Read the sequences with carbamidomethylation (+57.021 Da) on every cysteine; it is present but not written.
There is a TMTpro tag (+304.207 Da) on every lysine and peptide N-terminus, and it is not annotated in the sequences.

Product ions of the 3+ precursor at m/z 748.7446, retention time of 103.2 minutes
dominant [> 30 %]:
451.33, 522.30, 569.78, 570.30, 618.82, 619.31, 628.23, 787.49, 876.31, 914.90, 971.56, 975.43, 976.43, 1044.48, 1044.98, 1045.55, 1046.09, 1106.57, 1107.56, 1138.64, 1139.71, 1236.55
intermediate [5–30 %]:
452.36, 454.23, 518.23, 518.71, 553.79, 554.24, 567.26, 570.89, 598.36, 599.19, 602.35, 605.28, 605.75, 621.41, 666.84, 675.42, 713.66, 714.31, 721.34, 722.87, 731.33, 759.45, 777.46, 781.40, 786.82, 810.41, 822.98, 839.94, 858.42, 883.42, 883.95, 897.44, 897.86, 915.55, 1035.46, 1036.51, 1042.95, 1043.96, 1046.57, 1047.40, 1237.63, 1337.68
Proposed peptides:
* EPIDFEAPGAQLAALLER (60%)
* something unlisted (40%)
Ion assignments:
y11	1138.64
y11++	570.30
y12++	605.28
b4	759.45
b6	1035.46
b7	1106.57
b12++	786.82
b14++	858.42
b15++	914.90
b11-H2O++	721.34

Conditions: Source species: Streptomyces formicae. Experimental condition: material: whole-cell biomass; medium: SFM agar; time: 5 days growth. Enzymatic digestion was performed using trypsin. These are CID spectra acquired on Orbitrap Eclipse. Expect fragment mass errors of up to 0.5 m/z.